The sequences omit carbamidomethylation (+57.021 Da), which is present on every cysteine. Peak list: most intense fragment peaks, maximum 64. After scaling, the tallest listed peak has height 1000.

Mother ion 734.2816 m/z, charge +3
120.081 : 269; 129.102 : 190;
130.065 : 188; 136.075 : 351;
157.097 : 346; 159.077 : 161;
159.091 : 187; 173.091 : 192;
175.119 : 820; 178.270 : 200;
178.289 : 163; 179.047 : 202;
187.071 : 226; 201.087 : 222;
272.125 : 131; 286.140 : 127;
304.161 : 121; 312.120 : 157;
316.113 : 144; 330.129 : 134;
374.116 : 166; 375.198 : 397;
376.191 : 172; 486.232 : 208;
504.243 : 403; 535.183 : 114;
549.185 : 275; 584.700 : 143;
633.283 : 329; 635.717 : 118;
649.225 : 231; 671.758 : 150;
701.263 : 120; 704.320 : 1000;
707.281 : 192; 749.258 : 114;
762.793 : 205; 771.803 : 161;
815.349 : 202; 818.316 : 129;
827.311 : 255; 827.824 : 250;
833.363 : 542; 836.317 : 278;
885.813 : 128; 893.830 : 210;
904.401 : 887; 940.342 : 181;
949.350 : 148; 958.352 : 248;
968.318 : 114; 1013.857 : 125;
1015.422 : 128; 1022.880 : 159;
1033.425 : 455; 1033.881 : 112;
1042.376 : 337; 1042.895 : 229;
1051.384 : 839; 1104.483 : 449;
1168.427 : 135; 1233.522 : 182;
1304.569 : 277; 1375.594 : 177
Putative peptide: VGEEDEEAAEAEAEAEEAER, carrying a calcium ion in place of two protons (+37.947 Da) at an undetermined site (prob. 90%)
Source protein: Neurosecretory protein VGF (VGF, O15240) | Protein positions: 378-397 | Precursor neutral mass: 2199.823 Da
What each peak is:
m/z 175.119: y1
m/z 304.161: y2
m/z 375.198: y3
m/z 504.243: y4
m/z 633.283: y5
m/z 704.320: y6
m/z 833.363: y7
m/z 904.401: y8
m/z 1104.483: y10
m/z 1233.522: y11
m/z 1304.569: y12
m/z 1375.594: y13
m/z 771.803: y14++
m/z 836.317: y15++
m/z 893.830: y16++
m/z 958.352: y17++
m/z 1022.880: y18++
m/z 1051.384: y19++
m/z 701.263: y19+++
m/z 157.097: b2
m/z 286.140: b3
m/z 968.318: b9
m/z 486.232: y4-H2O
m/z 815.349: y7-H2O
m/z 1015.422: y9-H2O
m/z 762.793: y14-H2O++
m/z 827.311: y15-H2O++
m/z 949.350: y17-H2O++
m/z 1042.376: y19-H2O++
m/z 129.102: a2
m/z 159.077: internal GE-CO
m/z 173.091: internal AE-CO
m/z 187.071: internal GE
m/z 201.087: internal AE
m/z 272.125: internal AAE
m/z 312.120: internal EAE-H2O
m/z 316.113: internal GEE
m/z 330.129: internal EAE
m/z 374.116: internal EED

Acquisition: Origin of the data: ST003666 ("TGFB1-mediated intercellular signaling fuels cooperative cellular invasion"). The specimen is from Homo sapiens. The sample: material: conditioned medium; strain: follower subpopulation. Cleavage enzyme: trypsin. Instrument: Thermo Orbitrap Fusion Lumos Tribrid, HCD.